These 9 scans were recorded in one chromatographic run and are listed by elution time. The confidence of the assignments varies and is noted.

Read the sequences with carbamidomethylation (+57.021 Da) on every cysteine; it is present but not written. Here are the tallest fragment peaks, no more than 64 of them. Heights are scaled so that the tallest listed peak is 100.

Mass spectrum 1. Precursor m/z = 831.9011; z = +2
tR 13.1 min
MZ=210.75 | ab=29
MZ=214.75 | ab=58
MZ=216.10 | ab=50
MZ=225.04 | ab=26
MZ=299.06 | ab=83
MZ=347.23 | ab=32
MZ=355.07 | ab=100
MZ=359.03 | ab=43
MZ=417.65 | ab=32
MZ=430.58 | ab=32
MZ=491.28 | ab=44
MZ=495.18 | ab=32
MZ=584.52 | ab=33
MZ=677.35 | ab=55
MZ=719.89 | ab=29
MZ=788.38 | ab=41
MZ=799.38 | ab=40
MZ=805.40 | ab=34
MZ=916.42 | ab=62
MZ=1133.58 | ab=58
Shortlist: {"TGGADQSLQQGEGSK[Lactyl]K": 0.35, "TGGADQSLQQGEGSKK[Lactyl]": 0.05}
The fragments leave the site open.
Peak assignments, assuming the first: y2 (347.23); y4 (491.28); y6 (677.35); y7 (805.40); y10 (1133.58); b3 (216.10); y7-NH3 (788.38); y8-NH3 (916.42)

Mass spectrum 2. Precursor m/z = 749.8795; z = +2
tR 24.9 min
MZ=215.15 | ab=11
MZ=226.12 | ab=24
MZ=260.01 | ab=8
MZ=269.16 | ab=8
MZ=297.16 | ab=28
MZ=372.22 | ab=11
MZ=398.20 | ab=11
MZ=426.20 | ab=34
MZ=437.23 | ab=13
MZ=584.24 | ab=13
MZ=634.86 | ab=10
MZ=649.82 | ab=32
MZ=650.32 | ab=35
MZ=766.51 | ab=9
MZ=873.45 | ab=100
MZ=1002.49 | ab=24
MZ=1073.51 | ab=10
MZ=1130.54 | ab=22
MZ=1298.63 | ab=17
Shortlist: {"SIPAGAEPGEK[Lactyl]GSAR": 0.35}
Peak assignments: y8 (873.45); y8++ (437.23); y9 (1002.49); y10 (1073.51); y11 (1130.54); y13 (1298.63); y13++ (649.82); internal PAG (226.12); internal PAGA (297.16); internal PAGAE (426.20); y13++ isotope (650.32)

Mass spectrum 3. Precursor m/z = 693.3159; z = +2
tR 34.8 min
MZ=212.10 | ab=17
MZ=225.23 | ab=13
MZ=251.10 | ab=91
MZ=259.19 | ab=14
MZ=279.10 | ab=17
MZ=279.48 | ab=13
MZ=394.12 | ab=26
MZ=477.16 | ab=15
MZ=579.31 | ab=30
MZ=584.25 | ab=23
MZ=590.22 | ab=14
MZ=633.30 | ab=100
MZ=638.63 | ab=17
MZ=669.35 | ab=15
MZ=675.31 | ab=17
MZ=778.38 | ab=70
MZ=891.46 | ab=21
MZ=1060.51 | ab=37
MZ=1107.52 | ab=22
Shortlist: {"DYDTLSK[Lactyl]CSPK": 0.35}
Peak assignments: y6 (778.38); y7 (891.46); y9 (1107.52); b2 (279.10); b3 (394.12); b4-H2O (477.16); a2 (251.10)

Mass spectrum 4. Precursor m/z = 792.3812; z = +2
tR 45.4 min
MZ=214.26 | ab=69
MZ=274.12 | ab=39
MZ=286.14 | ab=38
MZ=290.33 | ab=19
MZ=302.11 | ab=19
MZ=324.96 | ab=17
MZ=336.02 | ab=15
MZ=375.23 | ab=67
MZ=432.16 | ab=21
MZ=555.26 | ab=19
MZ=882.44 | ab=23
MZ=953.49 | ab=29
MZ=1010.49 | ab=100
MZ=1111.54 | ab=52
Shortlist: {"VADWTGATYQDK[Lactyl]R isolated at M+1": 0.40}
Peak assignments: y2 (375.23); y8 (1010.49); y9 (1111.54); b3 (286.14); internal DW-CO (274.12); internal DW (302.11)

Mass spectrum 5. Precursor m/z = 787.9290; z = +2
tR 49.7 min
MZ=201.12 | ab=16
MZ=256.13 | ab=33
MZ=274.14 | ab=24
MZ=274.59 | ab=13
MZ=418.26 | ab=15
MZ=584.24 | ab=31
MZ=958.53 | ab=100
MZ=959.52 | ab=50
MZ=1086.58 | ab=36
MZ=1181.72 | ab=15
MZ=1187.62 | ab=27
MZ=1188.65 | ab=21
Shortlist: {"SVSLTGAPESVQK[Lactyl]AK isolated at M+1": 0.40}
Peak assignments: y3 (418.26); y8 (958.53); y10 (1086.58); y11 (1187.62); b3 (274.14); y2-NH3 (201.12); b3-H2O (256.13)

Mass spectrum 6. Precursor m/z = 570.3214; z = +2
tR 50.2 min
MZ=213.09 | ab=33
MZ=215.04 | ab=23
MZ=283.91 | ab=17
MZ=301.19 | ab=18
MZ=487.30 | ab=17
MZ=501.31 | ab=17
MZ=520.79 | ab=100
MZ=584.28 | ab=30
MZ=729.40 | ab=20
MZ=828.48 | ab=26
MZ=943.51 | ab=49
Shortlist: {"VPDVDIK[Lactyl]GPK": 0.75}
Peak assignments: y3 (301.19); y4 (501.31); y6 (729.40); y7 (828.48); y8 (943.51); y9++ (520.79); internal PD (213.09)

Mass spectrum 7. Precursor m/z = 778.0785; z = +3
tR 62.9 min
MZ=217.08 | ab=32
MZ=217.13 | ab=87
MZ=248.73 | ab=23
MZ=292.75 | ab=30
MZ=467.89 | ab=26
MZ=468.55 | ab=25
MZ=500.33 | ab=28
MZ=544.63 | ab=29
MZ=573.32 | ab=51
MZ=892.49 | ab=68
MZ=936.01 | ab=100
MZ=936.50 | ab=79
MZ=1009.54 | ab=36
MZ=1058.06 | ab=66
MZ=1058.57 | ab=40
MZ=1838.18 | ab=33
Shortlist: {"SEPFSPSLRPEPPK[Lactyl]HPESIK isolated at M+1": 0.40}
Peak assignments: y5 (573.32); y15++ (892.49); y16++ (936.01); y17++ (1009.54); y18++ (1058.06); b2 (217.08)

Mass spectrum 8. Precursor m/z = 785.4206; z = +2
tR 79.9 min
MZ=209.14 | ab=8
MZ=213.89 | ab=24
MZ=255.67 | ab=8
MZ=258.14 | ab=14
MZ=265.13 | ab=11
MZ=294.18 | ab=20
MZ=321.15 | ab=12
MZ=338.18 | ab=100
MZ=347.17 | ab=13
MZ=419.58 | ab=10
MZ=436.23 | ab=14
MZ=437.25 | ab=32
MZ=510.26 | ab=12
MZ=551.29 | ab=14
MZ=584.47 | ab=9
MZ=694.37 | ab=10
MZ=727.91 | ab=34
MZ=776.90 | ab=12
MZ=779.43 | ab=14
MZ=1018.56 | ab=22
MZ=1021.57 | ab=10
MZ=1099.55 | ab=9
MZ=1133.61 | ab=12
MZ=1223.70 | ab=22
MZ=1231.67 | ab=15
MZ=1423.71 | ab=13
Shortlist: {"K[Lactyl]HVNPVQALSEFK isolated at M+1": 0.70, "K[Lactyl]HVN[Deamidated]PVQALSEFK": 0.15}
The 1 Da shift has two readings: isotope or deamidation.
Organism: Homo sapiens
Peak assignments, assuming the first: y2 (294.18); y4 (510.26); y6 (694.37); y9 (1018.56); y11 (1231.67); b2 (338.18); b3 (437.25); b4 (551.29); b2-NH3 (321.15)

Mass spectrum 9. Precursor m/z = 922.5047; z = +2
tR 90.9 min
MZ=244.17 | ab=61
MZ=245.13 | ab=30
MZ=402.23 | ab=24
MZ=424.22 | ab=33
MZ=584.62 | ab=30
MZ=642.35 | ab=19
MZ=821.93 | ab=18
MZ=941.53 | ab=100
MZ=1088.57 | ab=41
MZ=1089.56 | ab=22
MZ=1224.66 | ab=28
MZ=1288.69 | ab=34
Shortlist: {"LSGPSLK[Lactyl]M[Oxidation]PSLEISAPK isolated at M+1": 0.40}
Peak assignments: y2 (244.17); y4 (402.23); y9 (941.53); y10 (1088.57); y11 (1288.69); y15++ (821.93); b5-H2O (424.22)

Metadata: Species sampled: Homo sapiens. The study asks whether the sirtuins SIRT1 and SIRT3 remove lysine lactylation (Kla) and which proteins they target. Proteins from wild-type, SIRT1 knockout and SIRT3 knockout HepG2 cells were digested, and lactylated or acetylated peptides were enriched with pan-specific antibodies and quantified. HepG2 cell lysates were digested in solution with trypsin. Peptides were enriched with pan anti-Kla or pan anti-Kac antibody beads in NETN buffer, eluted with 0.1% TFA, and analysed label-free on a Q Exactive HF. Sample details: strain: HepG2; material: cells; health: hepatoblastoma; genotype: wild type; extract: lysine lactylation peptide enrichment (pan anti-Kla). Protein digestion was performed with trypsin. The mass spectrometer used was Q Exactive HF, with HCD as the fragmentation method.